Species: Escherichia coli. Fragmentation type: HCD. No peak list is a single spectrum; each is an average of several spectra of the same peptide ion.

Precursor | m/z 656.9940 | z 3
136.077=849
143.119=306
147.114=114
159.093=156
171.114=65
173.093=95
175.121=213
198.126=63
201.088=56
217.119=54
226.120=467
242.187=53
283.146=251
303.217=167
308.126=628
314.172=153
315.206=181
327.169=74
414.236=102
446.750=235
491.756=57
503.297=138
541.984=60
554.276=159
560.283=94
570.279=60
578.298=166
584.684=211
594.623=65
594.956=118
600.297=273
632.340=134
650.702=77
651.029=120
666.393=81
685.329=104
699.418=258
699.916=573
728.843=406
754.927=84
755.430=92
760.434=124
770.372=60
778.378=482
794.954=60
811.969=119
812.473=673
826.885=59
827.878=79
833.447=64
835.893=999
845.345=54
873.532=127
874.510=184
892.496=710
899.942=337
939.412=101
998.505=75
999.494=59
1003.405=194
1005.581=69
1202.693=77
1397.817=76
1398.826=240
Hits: {"GIKDVSFDRSGFQYHGR": 0.90}
Mods: none | Calculated monoisotopic mass: 1967.9602 Da | Protein: Large ribosomal subunit protein uL18 (rplR, P0C018) | Stretches of unproven order: G1-I2, F7-D8, R9-G16
What each peak is: 136.077 is imm(Y) | 143.119 is a2+ | 171.114 is b2+ | 175.121 is y1+ | 414.236 is b4+ | 554.276 is y9++ | 600.297 is y15+++ | 685.329 is y11++ | 728.843 is y12++ | 778.378 is y13++ | 826.885 is y14-H2O++ | 835.893 is y14++ | 899.942 is y15++